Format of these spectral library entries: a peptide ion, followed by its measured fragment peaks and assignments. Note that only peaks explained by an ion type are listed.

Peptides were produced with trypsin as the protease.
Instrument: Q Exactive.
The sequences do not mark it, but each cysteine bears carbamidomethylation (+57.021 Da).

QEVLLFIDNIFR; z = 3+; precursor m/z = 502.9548
158.093:6 y1-NH3,
175.119:35 y1,
201.123:6 internal EV-CO,
229.119:9 internal EV,
230.077:14 internal DN,
258.108:12 b2,
305.162:28 y2-NH3,
322.188:41 y2,
339.164:10 b3-H2O,
340.151:15 b3-NH3,
342.205:10 internal EVL,
357.177:34 b3,
435.270:12 y3,
452.250:13 b4-H2O,
453.235:28 b4-NH3,
470.262:26 b4,
549.316:57 y4,
583.350:10 b5,
647.319:13 y5-NH3,
664.345:100 y5,
777.423:28 y6
Certainty: 99%